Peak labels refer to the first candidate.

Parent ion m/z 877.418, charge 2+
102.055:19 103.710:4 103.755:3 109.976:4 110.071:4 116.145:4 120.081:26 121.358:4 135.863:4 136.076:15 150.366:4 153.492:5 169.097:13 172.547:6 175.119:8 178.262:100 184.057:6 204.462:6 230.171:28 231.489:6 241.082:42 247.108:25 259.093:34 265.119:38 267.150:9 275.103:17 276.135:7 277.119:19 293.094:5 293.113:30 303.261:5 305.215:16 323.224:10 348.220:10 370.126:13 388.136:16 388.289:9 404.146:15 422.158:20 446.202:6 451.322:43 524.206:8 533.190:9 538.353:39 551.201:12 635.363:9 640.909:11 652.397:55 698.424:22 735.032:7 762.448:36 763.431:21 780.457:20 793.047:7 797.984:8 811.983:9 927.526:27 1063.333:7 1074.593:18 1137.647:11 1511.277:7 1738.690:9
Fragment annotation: 451.32 is y1 +K(tmtpro), 538.35 is y2 +S, 652.40 is y3 +N, 780.46 is y4 +Q, 927.53 is y5 +F, 1074.59 is y6 +F, 293.11 is b2 +EY, 422.16 is b3 +E, 551.20 is b4 +E, 762.45 is y4-H2O, 763.43 is y4-NH3, 275.10 is b2-H2O, 404.15 is b3-H2O, 533.19 is b4-H2O, 102.06 is a1, 265.12 is a2, 241.08 is int EE-H2O, 259.09 is int EE, 276.14 is int FQ, 277.12 is int EF, 370.13 is int EEE-H2O, 388.14 is int EEE, 120.08 is immonium F, 136.08 is immonium Y, 305.22 is cleaved tag
Putative peptide: EYEEEFFQNSK(tmtpro)
Match probability: 99%
Lower-ranked matches: none found
Modifications: a TMTpro tag on K11
Elemental formula: C73[13C]7H113N15[15N]2O27
Monoisotopic mass: 1752.8167 Da
Explained intensity: 60%
Cleavages seen: 9 of 10
Taxon: Mus musculus
Precursor neutral mass: 1752.821 Da
Order not fixed by the main ion series: E1-Y2

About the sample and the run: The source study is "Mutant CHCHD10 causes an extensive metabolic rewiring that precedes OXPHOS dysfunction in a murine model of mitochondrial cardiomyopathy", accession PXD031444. The sample derives from Mus musculus. Sample details: material: heart. enzyme=trypsin. The spectra come from Orbitrap Fusion Lumos, and fragmentation was by HCD.